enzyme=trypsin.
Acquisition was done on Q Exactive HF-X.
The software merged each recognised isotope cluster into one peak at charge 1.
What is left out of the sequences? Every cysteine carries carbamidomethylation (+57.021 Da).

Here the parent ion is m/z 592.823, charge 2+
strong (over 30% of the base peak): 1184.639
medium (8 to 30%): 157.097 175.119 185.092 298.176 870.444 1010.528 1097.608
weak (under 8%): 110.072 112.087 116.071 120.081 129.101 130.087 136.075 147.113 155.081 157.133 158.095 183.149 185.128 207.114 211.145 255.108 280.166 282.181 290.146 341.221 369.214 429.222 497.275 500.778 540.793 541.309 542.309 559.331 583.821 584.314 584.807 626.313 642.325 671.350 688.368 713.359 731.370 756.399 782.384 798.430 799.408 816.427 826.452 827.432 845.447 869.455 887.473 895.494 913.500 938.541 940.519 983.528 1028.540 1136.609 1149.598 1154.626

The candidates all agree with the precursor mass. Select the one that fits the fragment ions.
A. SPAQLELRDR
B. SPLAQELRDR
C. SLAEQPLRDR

SPLAQELRDR (B).

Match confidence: firm, 99%
Identified fragments:
ion	m/z
R-NH3 immonium	112.087
a2	157.097
int LA-CO	157.133
y1-NH3	158.095
y1	175.119
int PL-CO	183.149
b2	185.092
int LA	185.128
int PL	211.145
b3-H2O	280.166
int PLA	282.181
y2	290.146
b3	298.176
a4	341.221
b4	369.214
y3-NH3	429.222
b5	497.275
y8++	500.778
y9-NH3++	540.793
y4-NH3	542.309
y4	559.331
precursor-H2O++	583.821
precursor-NH3++	584.314
b6	626.313
y5-NH3	671.350
y5	688.368
y6-H2O	798.430
y6-NH3	799.408
y6	816.427
y7-H2O	869.455
y7-NH3	870.444
y7	887.473
b8	895.494
y8-NH3	983.528
b9	1010.528
y9	1097.608
precursor	1184.639